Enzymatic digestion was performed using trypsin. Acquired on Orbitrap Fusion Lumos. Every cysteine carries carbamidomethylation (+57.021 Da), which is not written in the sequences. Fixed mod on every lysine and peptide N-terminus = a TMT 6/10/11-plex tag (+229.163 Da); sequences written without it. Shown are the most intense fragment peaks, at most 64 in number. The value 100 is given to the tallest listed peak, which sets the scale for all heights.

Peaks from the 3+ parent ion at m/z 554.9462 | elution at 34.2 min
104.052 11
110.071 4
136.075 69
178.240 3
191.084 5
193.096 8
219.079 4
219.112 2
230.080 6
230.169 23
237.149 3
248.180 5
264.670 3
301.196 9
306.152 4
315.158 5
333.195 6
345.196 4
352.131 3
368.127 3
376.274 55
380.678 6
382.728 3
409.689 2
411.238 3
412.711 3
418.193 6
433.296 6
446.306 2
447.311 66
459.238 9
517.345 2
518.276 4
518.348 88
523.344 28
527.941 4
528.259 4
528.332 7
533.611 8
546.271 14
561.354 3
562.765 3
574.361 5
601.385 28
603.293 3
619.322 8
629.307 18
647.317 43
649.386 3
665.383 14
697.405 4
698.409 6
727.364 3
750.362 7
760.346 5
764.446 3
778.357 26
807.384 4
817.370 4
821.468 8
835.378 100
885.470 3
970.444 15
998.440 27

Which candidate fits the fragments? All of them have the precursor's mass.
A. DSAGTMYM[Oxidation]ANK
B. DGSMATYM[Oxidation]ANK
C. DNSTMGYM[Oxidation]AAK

Answer: C
The number of matched b and y ions is 3 for A, 3 for B and 13 for C.

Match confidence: 0.99
Peaks accounted for: 104.052: M immonium | 136.075: Y immonium | 191.084: int. M[Oxidation]A-CO | 219.079: int. M[Oxidation]A | 230.169: tag ion | 301.196: y4-CH4SO 2+ | 333.195: y4 2+ | 345.196: b1 | 352.131: int. MGY | 368.127: int. GYM[Oxidation] | 376.274: y1 | 447.311: y2 | 459.238: b2 | 518.276: a3 | 518.348: y3 | 528.259: b3-H2O | 533.611: precursor-CH4SO 3+ | 546.271: b3 | 601.385: y4-CH4SO | 619.322: a4 | 629.307: b4-H2O | 647.317: b4 | 665.383: y4 | 750.362: a5 | 760.346: b5-H2O | 764.446: y5-CH4SO | 778.357: b5 | 807.384: a6 | 817.370: b6-H2O | 821.468: y6-CH4SO | 835.378: b6 | 885.470: y6 | 970.444: a7 | 998.440: b7